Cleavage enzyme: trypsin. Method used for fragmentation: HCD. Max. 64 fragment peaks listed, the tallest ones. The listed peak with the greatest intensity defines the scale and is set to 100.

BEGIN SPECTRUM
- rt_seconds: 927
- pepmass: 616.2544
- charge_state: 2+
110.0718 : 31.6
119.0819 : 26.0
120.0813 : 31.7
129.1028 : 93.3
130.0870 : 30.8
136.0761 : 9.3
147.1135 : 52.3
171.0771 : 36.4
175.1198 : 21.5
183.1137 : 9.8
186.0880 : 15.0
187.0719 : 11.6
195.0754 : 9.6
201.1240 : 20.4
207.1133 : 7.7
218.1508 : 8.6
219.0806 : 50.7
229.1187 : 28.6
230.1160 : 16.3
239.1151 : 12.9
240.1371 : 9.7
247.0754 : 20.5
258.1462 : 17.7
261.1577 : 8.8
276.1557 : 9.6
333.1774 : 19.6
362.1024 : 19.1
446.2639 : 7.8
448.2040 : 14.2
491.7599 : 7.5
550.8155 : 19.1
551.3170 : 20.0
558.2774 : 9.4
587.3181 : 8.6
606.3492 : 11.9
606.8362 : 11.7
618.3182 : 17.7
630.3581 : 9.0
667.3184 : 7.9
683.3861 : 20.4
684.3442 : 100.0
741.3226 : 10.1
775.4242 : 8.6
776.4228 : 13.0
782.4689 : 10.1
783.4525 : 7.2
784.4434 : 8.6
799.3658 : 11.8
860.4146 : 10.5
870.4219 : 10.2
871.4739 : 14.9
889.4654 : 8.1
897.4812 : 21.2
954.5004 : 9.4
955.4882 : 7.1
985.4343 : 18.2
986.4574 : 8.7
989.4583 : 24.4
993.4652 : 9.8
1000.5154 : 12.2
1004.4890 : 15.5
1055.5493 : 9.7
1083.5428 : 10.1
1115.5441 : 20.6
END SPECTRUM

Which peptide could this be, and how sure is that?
{"DMDADPNSPNR": "99%"}

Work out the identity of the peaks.
175.12 y1 | 219.08 a2 | 247.08 b2 | 362.10 b3 | 667.32 y6-NH3 | 684.34 y6 | 799.37 y7 | 985.43 y9
Looks chimeric with: RGQVLEVDGEK (2+, m/z 615.33): 147.11 y1 | 276.16 y2 | 333.18 y3 | 448.20 y4 | 683.39 b6 | 897.48 b8 | 954.50 b9 | 1083.54 b10